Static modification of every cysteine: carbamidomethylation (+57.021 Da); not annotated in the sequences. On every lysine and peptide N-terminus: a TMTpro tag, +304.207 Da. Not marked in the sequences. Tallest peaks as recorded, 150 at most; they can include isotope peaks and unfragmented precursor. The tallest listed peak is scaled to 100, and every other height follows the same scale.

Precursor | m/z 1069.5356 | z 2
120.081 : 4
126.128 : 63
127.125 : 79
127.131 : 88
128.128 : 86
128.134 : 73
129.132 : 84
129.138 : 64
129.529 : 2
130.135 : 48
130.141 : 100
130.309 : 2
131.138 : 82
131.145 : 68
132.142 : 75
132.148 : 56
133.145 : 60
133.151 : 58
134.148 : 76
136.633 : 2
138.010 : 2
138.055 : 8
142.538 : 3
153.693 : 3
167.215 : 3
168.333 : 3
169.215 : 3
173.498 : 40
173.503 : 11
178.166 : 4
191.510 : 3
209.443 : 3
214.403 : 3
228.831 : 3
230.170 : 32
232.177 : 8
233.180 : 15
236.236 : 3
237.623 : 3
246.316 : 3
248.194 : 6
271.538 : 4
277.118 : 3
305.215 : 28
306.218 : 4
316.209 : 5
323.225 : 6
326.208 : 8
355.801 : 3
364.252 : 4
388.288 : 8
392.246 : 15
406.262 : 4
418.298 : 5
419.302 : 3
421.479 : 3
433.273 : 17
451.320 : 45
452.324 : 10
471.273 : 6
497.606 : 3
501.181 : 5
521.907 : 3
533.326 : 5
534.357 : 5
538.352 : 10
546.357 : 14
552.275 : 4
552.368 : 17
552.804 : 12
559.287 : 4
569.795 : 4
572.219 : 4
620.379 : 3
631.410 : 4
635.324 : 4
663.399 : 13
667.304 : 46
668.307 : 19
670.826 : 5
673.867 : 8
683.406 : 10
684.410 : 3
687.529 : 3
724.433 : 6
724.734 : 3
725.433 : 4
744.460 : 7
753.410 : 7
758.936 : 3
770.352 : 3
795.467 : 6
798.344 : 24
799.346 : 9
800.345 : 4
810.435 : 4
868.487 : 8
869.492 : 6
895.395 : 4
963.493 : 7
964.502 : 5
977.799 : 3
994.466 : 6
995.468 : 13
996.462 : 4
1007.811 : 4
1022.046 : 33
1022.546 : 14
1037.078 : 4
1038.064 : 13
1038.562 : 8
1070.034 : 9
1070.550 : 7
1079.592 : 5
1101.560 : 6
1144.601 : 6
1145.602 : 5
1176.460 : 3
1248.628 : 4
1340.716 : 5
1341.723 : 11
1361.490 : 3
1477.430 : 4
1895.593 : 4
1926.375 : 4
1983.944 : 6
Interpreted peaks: 451.320 y1 +K, 552.368 y2 +T, 683.406 y3 +M, 868.487 y5 +NA, 1144.601 y7 +FE, 1340.716 y9 +PV, 392.246 b1 +S, 552.275 b2 +C, 667.304 b3 +D, 798.344 b4 +M, 895.395 b5 +P, 994.466 b6 +V, 534.357 y2-H2O, 364.252 a1, 770.352 a4, 120.081 Imm-F, 305.215 whole tag, 126.128 tag reporter, 127.125 tag reporter, 127.131 tag reporter, 128.128 tag reporter, 128.134 tag reporter, 129.132 tag reporter, 129.138 tag reporter, 130.135 tag reporter, 130.141 tag reporter, 131.138 tag reporter, 131.145 tag reporter, 132.142 tag reporter, 132.148 tag reporter, 133.145 tag reporter, 133.151 tag reporter, 134.148 tag reporter, 306.218 whole tag iso1, 452.324 y1 iso1, 668.307 b3 iso1, 684.410 y3 iso1, 799.346 b4 iso1, 800.345 b4 iso2, 869.492 y5 iso1, 1145.602 y7 iso1
Peptide: SCDMPVFENAMTK (high)
Modifications: only the fixed ones; Elemental formula: C79[13C]14H150N18[15N]4O28S3; Precursor error: +3.0 ppm; Matched intensity: 72%; Backbone bonds with an ion: 10 of 12; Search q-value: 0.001; Protein: Complement factor H (Cfh, Q91YB6); Organism: Rattus norvegicus; Neutral mass: 2137.057 Da

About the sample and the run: Organism: Rattus norvegicus. Experimental condition: material: whole brain. Proteolysis was carried out with trypsin. Measured on Orbitrap Fusion (HCD).